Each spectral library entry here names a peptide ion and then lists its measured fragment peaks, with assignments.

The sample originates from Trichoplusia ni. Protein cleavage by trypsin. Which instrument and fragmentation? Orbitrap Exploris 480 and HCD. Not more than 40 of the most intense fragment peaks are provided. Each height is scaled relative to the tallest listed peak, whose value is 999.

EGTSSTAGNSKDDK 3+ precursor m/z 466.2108
129.102 (391) "y1-H2O"
141.066 (288)
145.097 (269) "internal-TA-CO"
147.113 (286) "y1"
157.061 (260)
161.092 (778)
169.061 (487) "b2-H2O"
171.076 (254)
172.165 (178)
173.092 (338) "internal-TA"
189.087 (237) "y3^2"
198.556 (206)
224.103 (340)
242.113 (228)
258.109 (260)
262.140 (697) "y2"
311.136 (518)
339.131 (453)
344.153 (207)
345.814 (200)
382.182 (222) "y7^2"
417.701 (555) "y8^2"
468.225 (642) "y9^2"
511.741 (563) "y10^2"
568.925 (208)
674.315 (249)
763.357 (999) "y7"
834.396 (684) "y8"
892.326 (210)
1214.813 (196)
Confidence: 0.99

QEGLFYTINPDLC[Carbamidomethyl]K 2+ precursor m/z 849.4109
120.081 (377) "imm. F"
129.103 (194) "y1-H2O"
130.087 (116) "y1-NH3"
133.043 (123) "imm. C(cam)"
136.076 (202) "imm. Y"
147.113 (262) "y1"
183.149 (149)
195.076 (142)
212.103 (129) "internal-NP"
213.088 (150) "internal-PD"
215.139 (171) "internal-TI"
230.113 (241) "a2"
241.082 (130) "b2-NH3"
258.108 (230) "b2"
297.120 (130) "b3-H2O"
298.104 (113) "b3-NH3"
307.144 (283) "y2"
315.129 (370) "b3"
327.131 (110) "internal-NPD"
383.192 (438)
400.220 (108)
410.203 (140) "b4-H2O"
411.187 (306) "b4-NH3"
420.227 (219) "y3"
440.262 (376)
558.256 (119) "b5-NH3"
632.308 (999) "y5"
746.351 (510) "y6"
840.420 (167)
859.435 (252) "y7"
960.480 (578) "y8"
1008.181 (124)
1008.512 (129)
1013.851 (130)
1014.185 (166)
1048.514 (114) "b9-H2O"
1123.547 (492) "y9"
1238.644 (120)
1270.614 (306) "y10"
1440.724 (180) "y12"
Confidence: 0.99

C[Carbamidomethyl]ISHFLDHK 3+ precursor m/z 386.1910
120.081 (941) "imm. F"
129.102 (872) "y1-H2O"
130.086 (454) "y1-NH3"
133.043 (515) "a1"
144.012 (144)
147.113 (487) "y1"
155.118 (116)
156.077 (243)
161.038 (423)
173.128 (251)
197.103 (264) "internal-SH-CO"
201.106 (135)
208.071 (208)
225.098 (942) "internal-SH"
229.100 (645)
235.613 (103)
246.127 (999) "a2"
253.092 (265) "internal-DH"
266.160 (318) "y2-H2O"
284.172 (578) "y2"
366.178 (152) "internal-LDH"
372.166 (221) "internal-SHF"
389.705 (176) "y6-H2O^2"
398.707 (226) "y6^2"
399.201 (180) "y3"
433.219 (390) "y7-H2O^2"
442.224 (438) "y7^2"
481.188 (152)
485.251 (158) "internal-ISHF"
494.272 (131) "y4-H2O"
498.213 (122) "b4"
512.282 (199) "y4"
513.244 (311) "internal-HFLD"
526.310 (116)
570.849 (168)
600.278 (326)
616.379 (128)
641.341 (317) "y5-H2O"
659.352 (496) "y5"
755.348 (151)
Confidence: 0.99